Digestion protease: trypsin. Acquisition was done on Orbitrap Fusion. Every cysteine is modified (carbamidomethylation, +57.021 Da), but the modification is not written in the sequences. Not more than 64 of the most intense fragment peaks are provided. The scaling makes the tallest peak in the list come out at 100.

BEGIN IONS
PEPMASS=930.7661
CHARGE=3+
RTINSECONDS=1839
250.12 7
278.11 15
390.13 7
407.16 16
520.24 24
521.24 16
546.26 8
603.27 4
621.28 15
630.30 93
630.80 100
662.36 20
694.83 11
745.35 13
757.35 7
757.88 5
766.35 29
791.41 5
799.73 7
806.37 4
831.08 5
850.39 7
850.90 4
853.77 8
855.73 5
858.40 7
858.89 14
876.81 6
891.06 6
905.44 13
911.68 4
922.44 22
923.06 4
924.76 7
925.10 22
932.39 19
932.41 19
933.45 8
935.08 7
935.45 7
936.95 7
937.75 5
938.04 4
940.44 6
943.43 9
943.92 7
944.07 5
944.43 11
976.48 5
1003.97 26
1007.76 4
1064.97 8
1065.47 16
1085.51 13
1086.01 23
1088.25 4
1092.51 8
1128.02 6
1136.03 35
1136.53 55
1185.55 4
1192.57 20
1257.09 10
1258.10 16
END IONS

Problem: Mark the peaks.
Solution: 662.36 y5 | 791.41 y6 | 905.44 y7 | 976.48 y8 | 546.26 y9^2 | 630.30 y11^2 | 694.83 y12^2 | 745.35 y13^2 | 858.40 y15^2 | 922.44 y16^2 | 1003.97 y17^2 | 1085.51 y18^2 | 1136.03 y19^2 | 1192.57 y20^2 | 1257.09 y21^2 | 278.11 b2 | 407.16 b3 | 520.24 b4 | 621.28 b5 | 766.35 b12^2 | 850.39 b14^2 | 943.43 b16^2 | 1064.97 b18^2 | 390.13 b3-NH3 | 603.27 b5-H2O | 757.35 b12-H2O^2 | 806.37 b13-NH3^2 | 250.12 a2 | 924.76 parent-H2O^3 | 925.10 parent-NH3^3 | 630.80 y11^2 iso1 | 858.89 y15^2 iso1 | 1065.47 b18^2 iso1 | 1086.01 y18^2 iso1 | 1136.53 y19^2 iso1

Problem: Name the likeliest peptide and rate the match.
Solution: NYEITYYKPETEPAN[+0.9840]ANEPNYIR
Reliability: very likely, 95%
Close rivals: none

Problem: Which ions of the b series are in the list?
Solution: b2, b3, b4, b5, b12, b14, b16 and b18.